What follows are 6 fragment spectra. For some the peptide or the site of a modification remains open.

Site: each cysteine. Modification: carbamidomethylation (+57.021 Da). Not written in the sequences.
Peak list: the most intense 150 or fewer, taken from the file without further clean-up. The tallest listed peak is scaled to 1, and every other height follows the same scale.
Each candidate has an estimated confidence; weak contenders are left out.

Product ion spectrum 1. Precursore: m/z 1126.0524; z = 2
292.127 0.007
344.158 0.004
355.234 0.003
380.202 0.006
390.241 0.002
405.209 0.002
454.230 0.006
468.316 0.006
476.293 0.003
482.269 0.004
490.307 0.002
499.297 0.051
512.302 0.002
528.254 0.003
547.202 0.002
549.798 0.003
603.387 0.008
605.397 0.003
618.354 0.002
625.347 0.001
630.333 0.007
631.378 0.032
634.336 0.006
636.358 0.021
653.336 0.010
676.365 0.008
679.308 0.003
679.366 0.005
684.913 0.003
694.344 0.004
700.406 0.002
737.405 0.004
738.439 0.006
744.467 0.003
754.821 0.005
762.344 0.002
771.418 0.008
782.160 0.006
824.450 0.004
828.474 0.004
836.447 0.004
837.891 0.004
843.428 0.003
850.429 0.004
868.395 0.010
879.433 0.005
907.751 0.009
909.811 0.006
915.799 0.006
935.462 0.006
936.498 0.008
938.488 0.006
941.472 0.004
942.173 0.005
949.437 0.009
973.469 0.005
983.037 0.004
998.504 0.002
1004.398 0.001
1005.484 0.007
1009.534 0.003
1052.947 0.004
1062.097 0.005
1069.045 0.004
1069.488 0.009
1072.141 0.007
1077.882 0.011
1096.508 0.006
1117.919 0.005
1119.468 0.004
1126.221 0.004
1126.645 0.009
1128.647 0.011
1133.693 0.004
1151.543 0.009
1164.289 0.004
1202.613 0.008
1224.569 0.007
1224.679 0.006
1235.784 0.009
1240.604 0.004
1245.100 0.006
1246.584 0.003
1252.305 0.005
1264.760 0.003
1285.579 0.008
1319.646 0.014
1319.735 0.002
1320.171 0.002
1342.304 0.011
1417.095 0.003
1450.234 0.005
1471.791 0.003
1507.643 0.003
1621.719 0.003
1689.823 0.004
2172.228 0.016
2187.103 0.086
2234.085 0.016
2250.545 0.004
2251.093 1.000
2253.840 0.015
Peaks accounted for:
499.297 y4
636.358 y5 +H
737.405 y6 +T
824.450 y7 +S
938.488 y8 +N
1507.643 y12
1005.484 y16++
355.234 b4
631.378 b6 +YL
744.467 b7 +L
482.269 y4-NH3
868.395 b15-NH3++
603.387 a6
2251.093 precursor
Assignment: GALIYLLDM(+15.99)FCNSTHPQVR
Probability: 0.60
Also possible: anything else, 0.40

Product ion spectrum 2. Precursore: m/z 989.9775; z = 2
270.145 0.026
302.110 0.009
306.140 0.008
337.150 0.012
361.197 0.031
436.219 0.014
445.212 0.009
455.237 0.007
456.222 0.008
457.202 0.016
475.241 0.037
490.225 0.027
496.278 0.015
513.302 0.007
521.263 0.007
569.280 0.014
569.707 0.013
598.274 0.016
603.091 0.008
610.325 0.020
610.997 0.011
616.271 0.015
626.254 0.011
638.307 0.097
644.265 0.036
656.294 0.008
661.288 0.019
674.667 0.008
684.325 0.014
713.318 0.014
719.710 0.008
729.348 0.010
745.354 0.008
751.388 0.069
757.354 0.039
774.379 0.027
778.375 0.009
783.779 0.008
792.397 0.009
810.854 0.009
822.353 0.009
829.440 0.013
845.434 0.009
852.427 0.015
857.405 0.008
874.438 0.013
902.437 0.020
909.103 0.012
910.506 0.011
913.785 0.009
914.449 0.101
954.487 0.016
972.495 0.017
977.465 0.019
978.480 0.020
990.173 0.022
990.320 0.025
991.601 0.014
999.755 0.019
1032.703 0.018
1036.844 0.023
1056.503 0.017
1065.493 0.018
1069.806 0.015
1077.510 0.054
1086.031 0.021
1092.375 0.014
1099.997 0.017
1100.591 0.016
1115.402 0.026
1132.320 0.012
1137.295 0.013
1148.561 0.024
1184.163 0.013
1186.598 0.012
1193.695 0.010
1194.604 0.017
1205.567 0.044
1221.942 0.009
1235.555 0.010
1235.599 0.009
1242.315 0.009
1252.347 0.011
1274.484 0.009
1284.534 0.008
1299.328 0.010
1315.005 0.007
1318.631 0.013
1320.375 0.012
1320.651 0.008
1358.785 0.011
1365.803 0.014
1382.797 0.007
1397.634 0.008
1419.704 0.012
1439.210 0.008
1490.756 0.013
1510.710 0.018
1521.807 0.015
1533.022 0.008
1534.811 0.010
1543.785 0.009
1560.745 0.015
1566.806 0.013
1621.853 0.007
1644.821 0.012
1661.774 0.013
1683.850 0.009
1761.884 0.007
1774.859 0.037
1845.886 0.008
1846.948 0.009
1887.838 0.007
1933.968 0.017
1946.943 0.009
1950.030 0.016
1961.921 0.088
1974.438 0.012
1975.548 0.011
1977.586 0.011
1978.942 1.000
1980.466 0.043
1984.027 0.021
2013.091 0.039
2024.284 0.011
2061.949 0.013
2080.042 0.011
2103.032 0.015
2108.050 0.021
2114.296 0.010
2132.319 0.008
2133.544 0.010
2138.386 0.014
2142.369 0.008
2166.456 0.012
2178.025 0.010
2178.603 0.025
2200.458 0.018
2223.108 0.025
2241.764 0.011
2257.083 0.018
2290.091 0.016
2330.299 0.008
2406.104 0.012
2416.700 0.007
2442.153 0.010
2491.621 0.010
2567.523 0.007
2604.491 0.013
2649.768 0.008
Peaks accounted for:
361.197 y2 +WR
475.241 y3 +N
638.307 y4 +Y
751.388 y5 +L
914.449 y6 +Y
1077.510 y7 +Y
1205.567 y8 +Q
1318.631 y9 +L
745.354 y11++ +GN
1661.774 y13 +GD
1774.859 y14 +I
490.225 b5
661.288 b7 +GN
774.379 b8 +L
902.437 b9 +Q
1065.493 b10 +Y
644.265 b7-NH3
757.354 b8-NH3
874.438 a9
1978.942 precursor
Assignment: FGIGDGNLQYYLYNWR
Probability: 0.99
Modifications: none; Elemental formula: C94H127N23O25; Explained intensity: 49%; Protein match: Glycylpeptide N-tetradecanoyltransferase 2 (Nmt2, O70311); Order not shown by the fragments: F1-G2, G4-D5, G6-N7, W15-R16

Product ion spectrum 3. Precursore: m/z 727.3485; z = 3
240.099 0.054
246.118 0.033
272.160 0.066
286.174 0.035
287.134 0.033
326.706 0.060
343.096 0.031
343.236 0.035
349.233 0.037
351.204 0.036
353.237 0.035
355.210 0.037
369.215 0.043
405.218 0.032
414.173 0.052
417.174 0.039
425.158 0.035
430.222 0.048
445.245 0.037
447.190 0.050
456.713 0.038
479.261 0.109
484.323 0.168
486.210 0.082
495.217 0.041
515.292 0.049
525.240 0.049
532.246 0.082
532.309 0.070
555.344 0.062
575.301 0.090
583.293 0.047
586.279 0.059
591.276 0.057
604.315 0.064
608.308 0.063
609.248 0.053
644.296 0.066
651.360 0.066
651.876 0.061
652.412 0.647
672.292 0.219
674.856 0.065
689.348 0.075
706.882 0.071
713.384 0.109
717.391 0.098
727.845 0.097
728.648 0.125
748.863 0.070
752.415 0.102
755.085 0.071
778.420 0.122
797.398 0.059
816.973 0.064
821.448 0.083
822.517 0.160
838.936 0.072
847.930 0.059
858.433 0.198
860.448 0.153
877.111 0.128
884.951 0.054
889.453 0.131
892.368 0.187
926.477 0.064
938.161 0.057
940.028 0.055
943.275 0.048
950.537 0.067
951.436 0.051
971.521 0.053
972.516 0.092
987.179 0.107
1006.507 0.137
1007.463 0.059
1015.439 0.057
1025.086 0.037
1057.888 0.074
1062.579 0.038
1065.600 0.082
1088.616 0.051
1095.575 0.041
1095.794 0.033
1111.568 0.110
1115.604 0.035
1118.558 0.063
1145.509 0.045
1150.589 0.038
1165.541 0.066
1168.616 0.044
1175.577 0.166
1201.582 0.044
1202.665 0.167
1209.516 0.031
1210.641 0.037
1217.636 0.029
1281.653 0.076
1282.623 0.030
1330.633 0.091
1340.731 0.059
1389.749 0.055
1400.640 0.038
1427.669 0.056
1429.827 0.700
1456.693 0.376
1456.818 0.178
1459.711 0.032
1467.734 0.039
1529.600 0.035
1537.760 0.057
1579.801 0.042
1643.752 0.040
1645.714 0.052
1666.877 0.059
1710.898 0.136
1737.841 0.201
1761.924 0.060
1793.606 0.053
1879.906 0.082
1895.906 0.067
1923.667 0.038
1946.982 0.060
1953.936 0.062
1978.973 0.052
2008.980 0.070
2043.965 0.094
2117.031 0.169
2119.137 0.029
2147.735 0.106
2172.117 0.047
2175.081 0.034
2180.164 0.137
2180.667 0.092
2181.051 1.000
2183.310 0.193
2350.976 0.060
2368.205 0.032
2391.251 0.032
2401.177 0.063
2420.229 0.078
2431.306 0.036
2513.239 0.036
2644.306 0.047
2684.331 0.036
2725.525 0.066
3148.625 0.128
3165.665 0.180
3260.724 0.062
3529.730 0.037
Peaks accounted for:
532.309 y4
858.433 y6 +YY
971.521 y7 +I
1118.558 y8 +M(+15.99)
1175.577 y9 +G
1879.906 y15
486.210 b4
672.292 b5 +W
892.368 b7 +YG
1209.516 b10 +LGM(+15.99)
1978.973 y16-CH4SO
644.296 a5
Assignment: HYNAWYGLGM(+15.99)IYYKQEK
Probability: 0.90
Modifications: oxidation on M10; Elemental formula: C103H142N24O27S; Explained intensity: 10%; Protein match: Cell division cycle protein 27 homolog (Cdc27, A2A6Q5); Order not shown by the fragments: H1-Y2, N3-A4, Y6-G7, K14-K17

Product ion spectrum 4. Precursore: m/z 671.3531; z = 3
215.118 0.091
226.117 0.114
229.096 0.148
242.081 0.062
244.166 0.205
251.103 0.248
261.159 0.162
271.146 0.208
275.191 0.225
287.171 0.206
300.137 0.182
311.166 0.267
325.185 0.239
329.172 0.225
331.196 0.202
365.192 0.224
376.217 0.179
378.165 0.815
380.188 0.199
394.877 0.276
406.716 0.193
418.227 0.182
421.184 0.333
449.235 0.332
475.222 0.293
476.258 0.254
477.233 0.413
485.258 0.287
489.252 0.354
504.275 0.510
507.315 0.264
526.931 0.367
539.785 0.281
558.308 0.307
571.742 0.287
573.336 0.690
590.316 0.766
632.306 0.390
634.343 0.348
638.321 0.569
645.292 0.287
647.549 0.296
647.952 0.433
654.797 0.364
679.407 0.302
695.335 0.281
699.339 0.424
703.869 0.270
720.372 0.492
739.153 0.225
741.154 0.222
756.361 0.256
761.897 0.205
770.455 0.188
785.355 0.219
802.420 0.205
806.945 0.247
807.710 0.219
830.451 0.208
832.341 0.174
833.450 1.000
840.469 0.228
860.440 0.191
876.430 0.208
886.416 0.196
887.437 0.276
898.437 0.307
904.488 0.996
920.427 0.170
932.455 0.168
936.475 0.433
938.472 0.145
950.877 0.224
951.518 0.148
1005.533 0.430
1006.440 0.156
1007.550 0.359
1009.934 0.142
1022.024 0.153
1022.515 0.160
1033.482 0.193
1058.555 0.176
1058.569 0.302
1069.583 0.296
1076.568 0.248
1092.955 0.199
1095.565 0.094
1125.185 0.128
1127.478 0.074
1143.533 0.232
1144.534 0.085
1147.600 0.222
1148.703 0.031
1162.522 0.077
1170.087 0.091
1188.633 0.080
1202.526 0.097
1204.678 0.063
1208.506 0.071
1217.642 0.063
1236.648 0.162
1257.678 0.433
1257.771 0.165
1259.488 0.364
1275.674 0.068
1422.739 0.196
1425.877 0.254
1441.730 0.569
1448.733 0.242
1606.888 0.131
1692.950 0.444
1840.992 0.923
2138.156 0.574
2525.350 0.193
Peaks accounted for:
573.336 y5
287.171 y5++
720.372 y6 +M(+15.99)
833.450 y7 +I
904.488 y8 +A
1005.533 y9 +T
1076.568 y10 +A
1147.600 y11 +A
1275.674 y12 +Q
1422.739 y13 +F
378.165 b3 +VDY
477.233 b4 +V
590.316 b5 +L
936.475 b8 +FQA
1058.569 y10-H2O
1257.678 y12-H2O
449.235 a4
Assignment: VDYVLFQAATAIM(+15.99)EAVVR
Probability: 0.99
Modifications: oxidation on M13; Elemental formula: C91H146N22O27S; Explained intensity: 26%; Protein match: Exportin-4 (Xpo4, Q9ESJ0); Order not shown by the fragments: V1-Y3, E14-R18

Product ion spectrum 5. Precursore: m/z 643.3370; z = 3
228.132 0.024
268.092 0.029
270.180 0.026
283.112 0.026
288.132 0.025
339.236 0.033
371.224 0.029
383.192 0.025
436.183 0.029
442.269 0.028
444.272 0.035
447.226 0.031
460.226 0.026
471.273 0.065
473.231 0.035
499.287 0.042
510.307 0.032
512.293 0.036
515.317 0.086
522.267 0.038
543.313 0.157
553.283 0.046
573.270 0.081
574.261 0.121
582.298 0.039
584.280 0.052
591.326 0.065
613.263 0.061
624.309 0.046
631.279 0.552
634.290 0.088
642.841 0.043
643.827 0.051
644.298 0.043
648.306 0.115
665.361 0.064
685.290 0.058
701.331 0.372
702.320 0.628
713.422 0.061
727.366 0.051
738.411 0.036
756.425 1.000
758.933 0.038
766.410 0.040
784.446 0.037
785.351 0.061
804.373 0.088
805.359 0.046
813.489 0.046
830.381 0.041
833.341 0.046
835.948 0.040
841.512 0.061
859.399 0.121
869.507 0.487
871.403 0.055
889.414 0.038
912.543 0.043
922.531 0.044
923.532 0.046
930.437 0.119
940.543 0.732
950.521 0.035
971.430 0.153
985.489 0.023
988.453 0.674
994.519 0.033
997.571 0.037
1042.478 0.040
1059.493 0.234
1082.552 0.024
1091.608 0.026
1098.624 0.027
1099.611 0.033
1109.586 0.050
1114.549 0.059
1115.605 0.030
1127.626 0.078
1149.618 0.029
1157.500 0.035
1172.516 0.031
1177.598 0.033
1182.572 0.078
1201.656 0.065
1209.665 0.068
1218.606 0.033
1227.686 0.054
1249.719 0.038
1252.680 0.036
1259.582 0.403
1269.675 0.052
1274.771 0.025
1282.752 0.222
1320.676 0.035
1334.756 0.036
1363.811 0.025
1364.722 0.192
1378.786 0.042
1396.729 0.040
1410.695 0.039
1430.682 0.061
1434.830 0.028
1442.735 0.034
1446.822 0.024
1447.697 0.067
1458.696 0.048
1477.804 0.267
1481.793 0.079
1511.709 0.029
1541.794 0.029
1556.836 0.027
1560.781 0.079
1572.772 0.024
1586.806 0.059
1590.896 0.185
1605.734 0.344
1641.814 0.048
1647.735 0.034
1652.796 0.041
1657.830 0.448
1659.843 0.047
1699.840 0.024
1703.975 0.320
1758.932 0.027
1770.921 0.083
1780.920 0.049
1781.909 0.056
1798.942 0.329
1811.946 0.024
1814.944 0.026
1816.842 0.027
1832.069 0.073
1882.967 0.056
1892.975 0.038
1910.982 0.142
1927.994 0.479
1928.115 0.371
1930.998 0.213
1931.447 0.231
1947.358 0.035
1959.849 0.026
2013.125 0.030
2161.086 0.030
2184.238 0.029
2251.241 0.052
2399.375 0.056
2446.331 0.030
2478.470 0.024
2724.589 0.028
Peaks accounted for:
756.425 y6
940.543 y8 +LA
997.571 y9 +G
499.287 y9++
1098.624 y10 +T
1798.942 y16
701.331 b6
830.381 b7 +E
988.453 b9 +TG
510.307 y4-H2O
738.411 y6-H2O
922.531 y8-H2O
923.532 y8-NH3
1780.920 y16-H2O
1927.994 precursor
1781.909 y16-H2O 13C
Assignment: EEVVIMETGLAEVPQKR
Probability: 0.70
Also possible: EEVVIMETGALEVPQKR, 0.10; anything else, 0.20

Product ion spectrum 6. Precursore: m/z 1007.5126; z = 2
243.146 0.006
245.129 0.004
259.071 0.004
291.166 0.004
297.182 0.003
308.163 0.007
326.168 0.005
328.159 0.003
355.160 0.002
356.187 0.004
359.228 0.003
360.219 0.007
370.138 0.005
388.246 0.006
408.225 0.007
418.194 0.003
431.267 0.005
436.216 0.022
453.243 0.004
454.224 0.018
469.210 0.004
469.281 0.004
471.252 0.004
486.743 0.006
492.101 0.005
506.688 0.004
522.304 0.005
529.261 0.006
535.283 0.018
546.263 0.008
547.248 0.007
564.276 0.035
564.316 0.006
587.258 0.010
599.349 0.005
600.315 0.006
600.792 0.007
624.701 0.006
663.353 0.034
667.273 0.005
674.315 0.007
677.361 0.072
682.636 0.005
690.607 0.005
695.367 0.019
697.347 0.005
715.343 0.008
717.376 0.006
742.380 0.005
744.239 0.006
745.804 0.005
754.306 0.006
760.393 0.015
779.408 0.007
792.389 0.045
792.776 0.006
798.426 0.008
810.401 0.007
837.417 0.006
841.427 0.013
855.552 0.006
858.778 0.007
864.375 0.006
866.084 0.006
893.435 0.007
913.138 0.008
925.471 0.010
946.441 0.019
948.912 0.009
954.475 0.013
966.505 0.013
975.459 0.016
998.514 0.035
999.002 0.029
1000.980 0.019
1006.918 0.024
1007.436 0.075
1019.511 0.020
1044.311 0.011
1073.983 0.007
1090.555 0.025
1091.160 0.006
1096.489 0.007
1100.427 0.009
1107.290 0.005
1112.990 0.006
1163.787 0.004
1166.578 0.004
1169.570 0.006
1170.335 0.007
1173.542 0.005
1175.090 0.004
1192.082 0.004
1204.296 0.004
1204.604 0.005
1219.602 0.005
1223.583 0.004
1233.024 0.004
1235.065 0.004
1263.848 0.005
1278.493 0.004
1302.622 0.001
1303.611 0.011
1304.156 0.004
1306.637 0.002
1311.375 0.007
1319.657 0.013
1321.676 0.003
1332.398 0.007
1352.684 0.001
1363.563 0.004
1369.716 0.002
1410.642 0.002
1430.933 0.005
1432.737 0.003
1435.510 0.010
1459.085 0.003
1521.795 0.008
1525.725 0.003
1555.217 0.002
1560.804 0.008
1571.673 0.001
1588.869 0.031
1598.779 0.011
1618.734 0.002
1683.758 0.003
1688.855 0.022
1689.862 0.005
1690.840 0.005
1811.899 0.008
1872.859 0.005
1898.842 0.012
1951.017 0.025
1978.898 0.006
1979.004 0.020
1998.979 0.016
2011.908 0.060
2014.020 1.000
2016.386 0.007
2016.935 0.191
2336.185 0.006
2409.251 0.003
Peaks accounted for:
535.283 y4
663.353 y5 +Q
792.389 y6 +E
1019.511 y8 +QV
1090.555 y9 +A
1319.657 y11 +TQ
1432.737 y12 +L
1560.804 y13 +Q
1688.855 y14 +Q
326.168 b3 +EPV
454.224 b4 +Q
695.367 b6 +QL
599.349 y5-CH4SO
600.792 y10-H2O++
1302.622 y11-NH3
308.163 b3-H2O
436.216 b4-H2O
564.276 b5-H2O
677.361 b6-H2O
1204.604 b11-H2O
1690.840 b15-CH4SO
998.514 precursor-H2O++
999.002 precursor-NH3++
2014.020 precursor
328.159 internal QAQ
453.243 internal PVQQ
471.252 internal QQLT
1689.862 y14 13C
Assignment: EPVQQLTQAQVEQM(+15.99)QLK
Probability: 0.99
Modifications: oxidation on M14; Elemental formula: C85H144N24O30S; Explained intensity: 57%; Protein match: Spermidine synthase (Srm, Q64674); Order not shown by the fragments: E1-V3, T7-Q8, Q10-V11, M14-K17

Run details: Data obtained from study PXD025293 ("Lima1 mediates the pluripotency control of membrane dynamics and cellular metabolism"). Taxon: Mus musculus. Proteolysis: trypsin. Measured on timsTOF Pro. Multiply charged fragments may be listed at their singly charged m/z, since the data were charge-deconvoluted.